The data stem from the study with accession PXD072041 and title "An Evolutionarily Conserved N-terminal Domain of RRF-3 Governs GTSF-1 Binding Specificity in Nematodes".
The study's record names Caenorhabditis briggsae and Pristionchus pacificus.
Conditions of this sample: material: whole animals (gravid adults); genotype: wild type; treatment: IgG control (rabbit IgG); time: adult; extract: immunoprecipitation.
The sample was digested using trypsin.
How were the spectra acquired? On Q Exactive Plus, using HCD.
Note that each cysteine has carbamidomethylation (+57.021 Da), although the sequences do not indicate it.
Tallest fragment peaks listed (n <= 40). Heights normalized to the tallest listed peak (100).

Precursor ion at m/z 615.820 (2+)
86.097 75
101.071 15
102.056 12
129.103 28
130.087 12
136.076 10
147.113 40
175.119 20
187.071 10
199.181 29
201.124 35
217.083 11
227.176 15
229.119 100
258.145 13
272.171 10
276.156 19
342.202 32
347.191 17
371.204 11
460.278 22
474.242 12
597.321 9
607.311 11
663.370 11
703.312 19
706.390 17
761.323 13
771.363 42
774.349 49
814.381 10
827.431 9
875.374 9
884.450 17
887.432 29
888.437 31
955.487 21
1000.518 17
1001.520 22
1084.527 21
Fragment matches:
86.10  L/I immonium
771.36  b7
147.11  y1
129.10  y1-H2O
460.28  y4
955.49  b9
1084.53  b10
276.16  y2
884.45  b8
347.19  y3
258.15  y2-H2O
130.09  y1-NH3
102.06  E immonium
607.31  p-NH3 2+
371.20  b3
Candidate: RVDGVEDIAEK
Reliability: 99%
Modifications: none
Molecular formula: C51H87N15O20
Calculated monoisotopic mass: 1229.6252 Da
Matched intensity: 40%
Backbone bonds with an ion: 5 of 10
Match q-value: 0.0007
Protein match: Phosphoenolpyruvate carboxykinase [GTP] (WBGene00092128, A0A2A6BQ43)
Protein positions: 570-580
Precursor neutral mass: 1229.625 Da